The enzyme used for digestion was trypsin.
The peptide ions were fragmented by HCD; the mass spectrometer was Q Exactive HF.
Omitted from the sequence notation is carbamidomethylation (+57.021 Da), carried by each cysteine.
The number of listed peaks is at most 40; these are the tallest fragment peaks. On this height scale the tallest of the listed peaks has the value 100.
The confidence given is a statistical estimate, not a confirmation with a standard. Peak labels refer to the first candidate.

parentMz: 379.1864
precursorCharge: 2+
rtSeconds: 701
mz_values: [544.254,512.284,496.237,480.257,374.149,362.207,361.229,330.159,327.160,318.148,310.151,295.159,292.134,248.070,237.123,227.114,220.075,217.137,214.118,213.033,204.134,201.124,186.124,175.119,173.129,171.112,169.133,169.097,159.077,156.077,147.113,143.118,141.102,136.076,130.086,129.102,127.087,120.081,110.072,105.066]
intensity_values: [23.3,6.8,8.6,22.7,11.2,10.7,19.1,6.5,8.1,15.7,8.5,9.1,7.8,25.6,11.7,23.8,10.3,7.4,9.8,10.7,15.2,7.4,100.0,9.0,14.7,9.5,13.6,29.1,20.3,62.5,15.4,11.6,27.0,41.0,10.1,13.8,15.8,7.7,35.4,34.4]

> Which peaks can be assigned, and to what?
186.124 → a2+
156.077 → y1+
110.072 → imm H
227.114 → y2+
544.254 → y5+
480.257 → y5-CH4SO+
318.148 → internal-GIM(+15.99)
374.149 → y3+
214.118 → b2+
310.151 → y3-CH4SO+

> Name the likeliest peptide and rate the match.
NVGIM(+15.99)AH
Match confidence: probable

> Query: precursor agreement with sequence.
Error -0.8 ppm vs. calculated m/z 379.1867.

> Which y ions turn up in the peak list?
y1, y2, y3 and y5.

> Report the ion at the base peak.
The identity of the m/z 186.124 peak is a2+: the first 2 residues (NV), charge 1+, minus CO.

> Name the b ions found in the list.
b2.